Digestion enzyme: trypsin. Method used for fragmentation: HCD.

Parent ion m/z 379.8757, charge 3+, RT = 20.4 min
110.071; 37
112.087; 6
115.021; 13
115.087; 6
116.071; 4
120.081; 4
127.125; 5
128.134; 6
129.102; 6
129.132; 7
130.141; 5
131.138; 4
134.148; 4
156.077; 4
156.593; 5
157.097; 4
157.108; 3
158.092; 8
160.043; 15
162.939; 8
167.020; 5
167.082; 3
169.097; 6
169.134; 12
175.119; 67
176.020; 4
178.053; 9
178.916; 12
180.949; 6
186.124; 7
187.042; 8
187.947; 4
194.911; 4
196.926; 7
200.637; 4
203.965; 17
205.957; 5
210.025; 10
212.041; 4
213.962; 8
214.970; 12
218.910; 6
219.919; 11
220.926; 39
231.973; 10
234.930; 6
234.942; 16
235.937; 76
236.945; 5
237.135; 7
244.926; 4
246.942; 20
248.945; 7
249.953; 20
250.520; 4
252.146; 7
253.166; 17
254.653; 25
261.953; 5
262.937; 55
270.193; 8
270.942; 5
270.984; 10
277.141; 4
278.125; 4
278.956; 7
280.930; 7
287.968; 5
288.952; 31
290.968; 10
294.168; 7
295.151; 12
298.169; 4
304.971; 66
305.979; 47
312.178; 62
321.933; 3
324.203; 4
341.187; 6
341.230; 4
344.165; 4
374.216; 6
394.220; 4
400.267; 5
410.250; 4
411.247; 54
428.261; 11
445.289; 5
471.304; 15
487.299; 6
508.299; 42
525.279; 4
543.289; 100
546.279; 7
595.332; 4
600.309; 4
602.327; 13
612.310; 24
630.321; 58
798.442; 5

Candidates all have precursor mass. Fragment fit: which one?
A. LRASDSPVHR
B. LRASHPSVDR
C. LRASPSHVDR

Choice A (LRASDSPVHR).

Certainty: secure, 99%
Explained peaks: 175.12 y1; 312.18 y2; 156.59 y2++; 411.25 y3; 508.30 y4; 254.65 y4++; 595.33 y5; 298.17 y5++; 270.19 b2; 341.23 b3; 428.26 b4; 543.29 b5; 630.32 b6; 157.11 y1-H2O; 158.09 y1-NH3; 294.17 y2-H2O; 295.15 y2-NH3; 394.22 y3-NH3; 253.17 b2-NH3; 324.20 b3-NH3; 410.25 b4-H2O; 525.28 b5-H2O; 612.31 b6-H2O; 400.27 a4; 602.33 a6; 237.14 int VH; 110.07 imm H; 112.09 imm R-NH3